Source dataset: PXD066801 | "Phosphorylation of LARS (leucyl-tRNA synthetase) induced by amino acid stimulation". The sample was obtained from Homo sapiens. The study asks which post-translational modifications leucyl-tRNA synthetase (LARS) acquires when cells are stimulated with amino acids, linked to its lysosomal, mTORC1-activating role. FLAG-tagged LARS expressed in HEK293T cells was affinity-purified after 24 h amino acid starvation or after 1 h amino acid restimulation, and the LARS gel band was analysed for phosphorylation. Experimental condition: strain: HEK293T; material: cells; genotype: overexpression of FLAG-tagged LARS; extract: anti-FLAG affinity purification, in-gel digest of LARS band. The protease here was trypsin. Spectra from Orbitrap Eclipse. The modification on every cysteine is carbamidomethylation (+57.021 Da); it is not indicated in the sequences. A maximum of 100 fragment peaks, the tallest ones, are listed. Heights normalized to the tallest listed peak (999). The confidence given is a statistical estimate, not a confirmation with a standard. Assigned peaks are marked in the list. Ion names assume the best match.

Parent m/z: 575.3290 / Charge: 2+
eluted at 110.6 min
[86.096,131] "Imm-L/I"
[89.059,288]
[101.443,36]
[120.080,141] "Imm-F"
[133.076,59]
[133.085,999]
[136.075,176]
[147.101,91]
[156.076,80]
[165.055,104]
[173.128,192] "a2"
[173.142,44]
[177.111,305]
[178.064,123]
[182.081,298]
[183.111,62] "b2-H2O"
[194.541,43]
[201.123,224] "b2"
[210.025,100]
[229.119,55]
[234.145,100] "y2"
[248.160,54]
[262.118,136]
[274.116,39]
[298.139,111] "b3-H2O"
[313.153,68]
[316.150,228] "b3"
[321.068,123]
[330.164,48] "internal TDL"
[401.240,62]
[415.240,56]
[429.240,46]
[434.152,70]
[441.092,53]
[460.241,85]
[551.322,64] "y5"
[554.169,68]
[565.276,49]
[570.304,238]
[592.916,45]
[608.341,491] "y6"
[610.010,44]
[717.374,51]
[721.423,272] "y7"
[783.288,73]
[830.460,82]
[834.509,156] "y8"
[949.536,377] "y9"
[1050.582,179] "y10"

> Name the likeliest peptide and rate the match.
VTDLLGGLFSK, firm, 99%